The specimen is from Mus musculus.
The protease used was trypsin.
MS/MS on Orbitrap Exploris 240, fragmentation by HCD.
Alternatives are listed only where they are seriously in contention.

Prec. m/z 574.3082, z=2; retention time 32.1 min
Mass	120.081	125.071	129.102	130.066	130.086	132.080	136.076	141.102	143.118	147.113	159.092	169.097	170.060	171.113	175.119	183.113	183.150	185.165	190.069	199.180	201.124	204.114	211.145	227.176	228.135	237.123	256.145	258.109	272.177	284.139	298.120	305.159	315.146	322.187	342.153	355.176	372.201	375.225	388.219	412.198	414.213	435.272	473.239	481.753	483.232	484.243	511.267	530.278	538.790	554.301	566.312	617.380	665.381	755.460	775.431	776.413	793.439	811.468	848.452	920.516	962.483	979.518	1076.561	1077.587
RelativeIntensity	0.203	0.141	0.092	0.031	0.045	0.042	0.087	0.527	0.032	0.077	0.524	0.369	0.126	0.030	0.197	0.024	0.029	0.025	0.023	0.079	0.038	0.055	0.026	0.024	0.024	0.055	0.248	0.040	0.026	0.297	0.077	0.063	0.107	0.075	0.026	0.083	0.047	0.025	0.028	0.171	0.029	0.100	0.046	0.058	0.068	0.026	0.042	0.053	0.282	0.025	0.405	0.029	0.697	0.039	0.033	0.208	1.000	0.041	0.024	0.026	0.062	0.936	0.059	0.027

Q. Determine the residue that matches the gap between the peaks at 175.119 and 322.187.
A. A difference of 147.068 is observed; it matches phenylalanine (F), residue mass 147.068.

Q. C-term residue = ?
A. R, that is, arginine.

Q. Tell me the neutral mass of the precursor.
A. (m/z − 1.00728) × 2 = 1146.602 Da.

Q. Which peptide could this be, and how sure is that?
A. APWQVMIFR (prob. 0.95); else APWQVMLFR (prob. 0.05)
The I/L forms fit the peaks equally well.

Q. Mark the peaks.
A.
793.439 y6
979.518 y7
665.381 y5
141.102 a2
159.092 imm(W)
566.312 y4
169.097 b2
284.139 internal PW
538.790 y8++
256.145 internal PW-CO
776.413 y6-NH3
120.081 imm(F)
175.119 y1
412.198 internal PWQ
315.146 internal WQ
435.272 y3
355.176 b3
322.187 y2
483.232 b4
305.159 y2-NH3
962.483 y7-NH3
481.753 y7-NH3++
530.278 y8-NH3++
511.267 internal PWQV
414.213 internal WQV
228.135 internal QV

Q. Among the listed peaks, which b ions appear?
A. b2, b3 and b4.

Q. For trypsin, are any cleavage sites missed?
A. None present.

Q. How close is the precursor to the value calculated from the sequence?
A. +0.9 ppm, based on a calculated m/z of 574.3077.

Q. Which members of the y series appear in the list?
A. y1, y2, y3, y4, y5, y6, y7 and y8.